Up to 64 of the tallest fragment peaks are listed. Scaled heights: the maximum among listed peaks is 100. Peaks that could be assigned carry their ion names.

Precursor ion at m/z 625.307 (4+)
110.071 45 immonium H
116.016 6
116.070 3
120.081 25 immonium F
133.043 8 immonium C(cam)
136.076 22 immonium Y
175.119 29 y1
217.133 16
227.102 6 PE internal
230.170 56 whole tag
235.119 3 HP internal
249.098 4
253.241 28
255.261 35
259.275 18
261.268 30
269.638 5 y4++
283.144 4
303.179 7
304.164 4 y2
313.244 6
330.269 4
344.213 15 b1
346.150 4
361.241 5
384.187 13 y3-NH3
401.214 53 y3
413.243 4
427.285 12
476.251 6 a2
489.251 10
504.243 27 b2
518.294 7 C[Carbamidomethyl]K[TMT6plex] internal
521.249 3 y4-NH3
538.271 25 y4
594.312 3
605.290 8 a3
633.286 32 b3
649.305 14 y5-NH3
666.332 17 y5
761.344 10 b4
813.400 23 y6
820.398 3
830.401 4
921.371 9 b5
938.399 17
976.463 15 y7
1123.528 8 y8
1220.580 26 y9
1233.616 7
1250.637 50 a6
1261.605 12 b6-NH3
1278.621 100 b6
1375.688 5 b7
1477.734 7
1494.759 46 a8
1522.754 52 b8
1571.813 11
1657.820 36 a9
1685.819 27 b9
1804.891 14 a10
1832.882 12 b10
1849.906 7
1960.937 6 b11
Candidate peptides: {"[TMT6plex]-NC[Carbamidomethyl]EQC[Carbamidomethyl]K[TMT6plex]PFYFQHPER": 0.99}
Monoisotopic mass: 2497.2037 Da | Explained intensity: 77% | Backbone bonds with an ion: 14 of 14 | Taxon: Mus musculus | Order not shown by the fragments: none

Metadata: Origin (species): Mus musculus. The sample: material: small intestinal organoids. Proteins were proteolysed with trypsin. Recorded on Orbitrap Exploris 480.